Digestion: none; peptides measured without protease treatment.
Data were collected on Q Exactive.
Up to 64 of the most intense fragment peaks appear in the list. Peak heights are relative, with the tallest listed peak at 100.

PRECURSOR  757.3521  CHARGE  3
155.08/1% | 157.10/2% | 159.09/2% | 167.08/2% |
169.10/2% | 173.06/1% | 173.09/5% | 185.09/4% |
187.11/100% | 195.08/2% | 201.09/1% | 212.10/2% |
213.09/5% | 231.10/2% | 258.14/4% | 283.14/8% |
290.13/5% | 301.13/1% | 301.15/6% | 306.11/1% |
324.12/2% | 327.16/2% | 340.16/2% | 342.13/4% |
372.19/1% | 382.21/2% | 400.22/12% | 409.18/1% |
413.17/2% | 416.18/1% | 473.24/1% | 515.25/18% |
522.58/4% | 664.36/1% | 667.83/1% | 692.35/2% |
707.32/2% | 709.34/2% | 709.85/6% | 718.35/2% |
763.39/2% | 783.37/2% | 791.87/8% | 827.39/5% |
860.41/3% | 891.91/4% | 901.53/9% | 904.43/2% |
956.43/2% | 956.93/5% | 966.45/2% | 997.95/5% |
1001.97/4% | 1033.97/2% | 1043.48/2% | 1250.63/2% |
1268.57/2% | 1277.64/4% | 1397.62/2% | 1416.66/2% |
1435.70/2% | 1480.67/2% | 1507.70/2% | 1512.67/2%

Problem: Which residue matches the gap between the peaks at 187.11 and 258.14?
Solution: The gap is 71.03, which matches alanine (A), residue mass 71.04.

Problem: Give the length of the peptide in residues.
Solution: 22 residues long.

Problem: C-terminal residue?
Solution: Alanine, i.e. A.

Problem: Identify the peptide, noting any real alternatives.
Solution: DGKVDPAGRYFAGTM(ox)AEETAPA - firm

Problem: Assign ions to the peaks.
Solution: 155.08 -> internal TA-H2O | 169.10 -> y2-H2O | 173.06 -> b2 | 173.09 -> internal TA | 185.09 -> internal DP-CO | 187.11 -> y2 | 201.09 -> internal AE | 213.09 -> internal DP | 231.10 -> internal ET | 258.14 -> y3 | 283.14 -> b3-H2O | 301.15 -> b3 | 306.11 -> internal GTM(ox) | 382.21 -> b4-H2O | 400.22 -> b4 | 515.25 -> b5 | 667.83 -> b13^2 | 692.35 -> internal PAGRYF | 709.34 -> b14-H2O^2 | 718.35 -> b14^2 | 791.87 -> b15^2 | 827.39 -> b16^2 | 891.91 -> b17^2 | 956.43 -> b18^2 | 997.95 -> b19-H2O^2 | 1033.97 -> b20-NH3^2 | 1277.64 -> b12 | 1435.70 -> b14 | 1512.67 -> y14-H2O

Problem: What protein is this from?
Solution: Regucalcin (Rgn, Q64374, Mus musculus), residues 104 to 125.

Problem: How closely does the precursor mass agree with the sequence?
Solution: Error in ppm: +1.0 (calculated m/z 757.3513).

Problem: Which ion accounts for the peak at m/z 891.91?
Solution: For m/z 891.91, the assignment is b17^2: the first 17 residues (DGKVDPAGRYFAGTMAE), charge 2+.

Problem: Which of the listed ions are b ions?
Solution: b2, b3, b4, b5, b12, b13, b14, b15, b16, b17 and b18.